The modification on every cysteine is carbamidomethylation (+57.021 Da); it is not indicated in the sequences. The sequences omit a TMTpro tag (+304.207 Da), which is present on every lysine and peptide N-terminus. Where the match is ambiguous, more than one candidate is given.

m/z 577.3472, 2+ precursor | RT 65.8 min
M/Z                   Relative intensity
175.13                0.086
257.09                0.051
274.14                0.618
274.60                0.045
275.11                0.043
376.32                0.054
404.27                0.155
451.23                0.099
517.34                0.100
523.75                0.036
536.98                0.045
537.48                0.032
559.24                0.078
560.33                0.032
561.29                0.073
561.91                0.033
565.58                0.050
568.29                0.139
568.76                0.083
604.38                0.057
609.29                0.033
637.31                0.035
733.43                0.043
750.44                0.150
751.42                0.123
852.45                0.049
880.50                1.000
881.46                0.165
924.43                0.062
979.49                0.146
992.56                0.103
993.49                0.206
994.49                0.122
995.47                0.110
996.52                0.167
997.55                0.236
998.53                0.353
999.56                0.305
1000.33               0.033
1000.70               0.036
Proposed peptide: VISFEVR (99%)
Modified residues: only the fixed ones | Precursor mass error: -2.5 ppm | Backbone bonds with an ion: 5 of 6 | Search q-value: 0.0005 | Protein match: tRNA (adenine(58)-N(1))-methyltransferase, mitochondrial (TRMT61B, Q9BVS5) | Protein's organism: Homo sapiens | Residues the ladder does not order: F4-E5
Identified fragments:
| m/z | ion |
|---|---|
| 175.13 | y(1)+ |
| 257.09 | y(2)-NH3+ |
| 274.14 | y(2)+ |
| 376.32 | a(1)+ |
| 404.27 | b(1)+ |
| 517.34 | b(2)+ |
| 568.29 | parent-H2O++ |
| 604.38 | b(3)+ |
| 637.31 | y(5)+ |
| 750.44 | y(6)+ |
| 852.45 | a(5)+ |
| 880.50 | b(5)+ |
| 881.46 | b(5)+ isotope |
| 979.49 | b(6)+ |

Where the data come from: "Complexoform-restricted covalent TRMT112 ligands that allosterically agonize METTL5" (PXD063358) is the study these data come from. Organism(s): Homo sapiens. Digestion: trypsin. MS2 fragmentation method: CID. Fragments were measured at unit resolution, so match them within 0.5 m/z.